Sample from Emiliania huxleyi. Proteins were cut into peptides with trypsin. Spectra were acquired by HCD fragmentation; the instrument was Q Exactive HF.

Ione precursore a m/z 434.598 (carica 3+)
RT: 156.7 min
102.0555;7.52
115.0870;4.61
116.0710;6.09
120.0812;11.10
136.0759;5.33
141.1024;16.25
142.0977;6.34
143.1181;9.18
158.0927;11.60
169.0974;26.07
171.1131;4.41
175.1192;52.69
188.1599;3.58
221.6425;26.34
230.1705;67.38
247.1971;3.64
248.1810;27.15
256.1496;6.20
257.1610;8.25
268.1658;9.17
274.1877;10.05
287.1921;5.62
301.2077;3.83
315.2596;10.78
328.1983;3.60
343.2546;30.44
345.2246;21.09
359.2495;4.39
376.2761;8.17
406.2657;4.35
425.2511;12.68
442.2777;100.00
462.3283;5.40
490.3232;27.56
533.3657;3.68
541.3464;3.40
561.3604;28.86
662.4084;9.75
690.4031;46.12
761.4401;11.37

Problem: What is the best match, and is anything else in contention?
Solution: [+229.1629]-LFAEAVPAVR, 99%

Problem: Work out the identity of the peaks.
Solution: y1 = 175.1192; y2 = 274.1877; y3 = 345.2246; y4 = 442.2777; y4^2+ = 221.6425; y5 = 541.3464; b1 = 343.2546; b2 = 490.3232; b3 = 561.3604; b4 = 690.4031; b5 = 761.4401; y1-NH3 = 158.0927; y2-NH3 = 257.1610; y3-NH3 = 328.1983; y4-NH3 = 425.2511; a1 = 315.2596; a2 = 462.3283; a3 = 533.3657; a4 = 662.4084; int PA-CO = 141.1024; int AV-CO = 143.1181; int PA = 169.0974; int AV = 171.1131; int AVP = 268.1658; imm E = 102.0555; imm F = 120.0812; intact tag = 230.1705

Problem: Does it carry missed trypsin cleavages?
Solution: There are none.

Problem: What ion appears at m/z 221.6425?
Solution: You are looking at y4^2+ at m/z 221.6425, which corresponds to the last 4 residues (PAVR), charge 2+.

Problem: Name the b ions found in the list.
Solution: b1, b2, b3, b4 and b5.